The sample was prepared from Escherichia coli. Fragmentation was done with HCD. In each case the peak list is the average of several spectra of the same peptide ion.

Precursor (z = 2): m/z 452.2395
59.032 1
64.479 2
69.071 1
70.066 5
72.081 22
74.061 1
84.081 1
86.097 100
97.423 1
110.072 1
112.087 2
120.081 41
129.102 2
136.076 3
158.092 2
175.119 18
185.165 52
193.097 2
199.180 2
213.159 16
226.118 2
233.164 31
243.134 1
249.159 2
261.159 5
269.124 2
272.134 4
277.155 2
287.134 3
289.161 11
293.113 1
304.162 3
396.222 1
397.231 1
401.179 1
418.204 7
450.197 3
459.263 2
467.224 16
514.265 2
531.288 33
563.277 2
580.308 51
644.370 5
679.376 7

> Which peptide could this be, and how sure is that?
LVC(+57.02)LNER, 99%

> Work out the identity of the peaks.
imm(L/I) = 86.097, a2 = 185.165, y4 = 531.288, imm(V) = 72.081, y1 = 175.119, b2 = 213.159, y3 = 418.204, y2 = 304.162, y2-NH3 = 287.134, y1-NH3 = 158.092, imm(R-NH3) = 112.087, y4-NH3 = 514.265, y3-NH3 = 401.179

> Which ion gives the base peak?
m/z 86.097 is assigned as imm(L/I), that is, the immonium ion of leucine or isoleucine.

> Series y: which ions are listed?
y1, y2, y3 and y4.

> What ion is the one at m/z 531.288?
The ion y4 accounts for m/z 531.288: the last 4 residues (LNER), charge 1+.